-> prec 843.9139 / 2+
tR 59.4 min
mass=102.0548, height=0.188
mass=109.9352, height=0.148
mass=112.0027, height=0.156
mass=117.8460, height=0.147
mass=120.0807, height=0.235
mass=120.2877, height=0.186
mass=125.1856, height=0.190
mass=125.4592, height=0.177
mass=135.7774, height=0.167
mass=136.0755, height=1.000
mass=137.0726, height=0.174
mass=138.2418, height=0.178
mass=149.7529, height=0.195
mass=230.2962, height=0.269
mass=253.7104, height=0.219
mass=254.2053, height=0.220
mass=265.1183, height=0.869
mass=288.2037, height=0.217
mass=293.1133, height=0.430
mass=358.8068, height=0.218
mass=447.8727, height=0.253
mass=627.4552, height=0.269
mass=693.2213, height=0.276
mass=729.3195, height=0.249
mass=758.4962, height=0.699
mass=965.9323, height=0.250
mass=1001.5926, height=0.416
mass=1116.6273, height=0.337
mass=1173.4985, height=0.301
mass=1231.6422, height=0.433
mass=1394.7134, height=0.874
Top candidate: YEYDDGWMLIILR
Confidence in the match: firm
Intensity explained: 58% | Bond coverage: 7 of 12 | Order taken from the database: Y1-E2, G6-W7, L12-R13
Fragment assignments: 102.0548 (immonium E), 136.0755 (immonium Y), 265.1183 (a2), 288.2037 (y2), 293.1133 (b2), 627.4552 (y5), 758.4962 (y6), 1001.5926 (y8), 1116.6273 (y9), 1231.6422 (y10), 1394.7134 (y11)

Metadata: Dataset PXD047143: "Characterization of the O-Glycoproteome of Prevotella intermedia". Sample organism: Prevotella intermedia ATCC 25611 = DSM 20706. Recorded for this sample: strain: ATCC 25611. Protease for the digest: trypsin. Which instrument? Orbitrap Fusion Lumos.